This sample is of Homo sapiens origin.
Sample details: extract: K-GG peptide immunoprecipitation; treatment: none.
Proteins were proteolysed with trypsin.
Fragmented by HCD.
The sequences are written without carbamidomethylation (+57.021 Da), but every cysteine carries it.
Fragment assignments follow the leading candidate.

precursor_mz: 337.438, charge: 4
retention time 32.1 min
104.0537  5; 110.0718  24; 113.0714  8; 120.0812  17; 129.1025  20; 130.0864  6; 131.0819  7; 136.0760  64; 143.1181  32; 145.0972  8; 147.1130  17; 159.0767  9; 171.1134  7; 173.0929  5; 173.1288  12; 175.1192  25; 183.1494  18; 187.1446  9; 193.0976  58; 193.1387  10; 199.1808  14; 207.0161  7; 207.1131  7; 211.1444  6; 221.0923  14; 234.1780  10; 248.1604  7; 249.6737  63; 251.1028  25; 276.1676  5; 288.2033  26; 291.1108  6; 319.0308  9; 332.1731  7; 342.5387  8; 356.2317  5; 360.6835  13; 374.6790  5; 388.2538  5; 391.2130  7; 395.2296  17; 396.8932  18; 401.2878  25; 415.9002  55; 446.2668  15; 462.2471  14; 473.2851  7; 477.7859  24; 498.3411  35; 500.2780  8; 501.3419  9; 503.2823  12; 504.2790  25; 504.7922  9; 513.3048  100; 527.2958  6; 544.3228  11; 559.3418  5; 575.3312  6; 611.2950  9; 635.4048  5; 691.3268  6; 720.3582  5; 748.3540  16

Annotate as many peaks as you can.
175.1192 y1 +R
288.2033 y2 +I
401.2878 y3 +L
498.3411 y4 +P
249.6737 y4++
635.4048 y5 +H
477.7859 y7++ +YR
513.3048 y8++ +A
342.5387 y8+++
396.8932 y9+++ +Y
415.9002 y10+++ +G
159.0767 b2 +TG
504.7922 y8-NH3++
131.0819 a2
183.1494 int. PL-CO
193.0976 int. GY-CO
211.1444 int. PL
221.0923 int. GY
110.0718 immonium H
136.0760 immonium Y

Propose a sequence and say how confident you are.
TGYAYRHPLIR
Confidence in the match: secure, 99%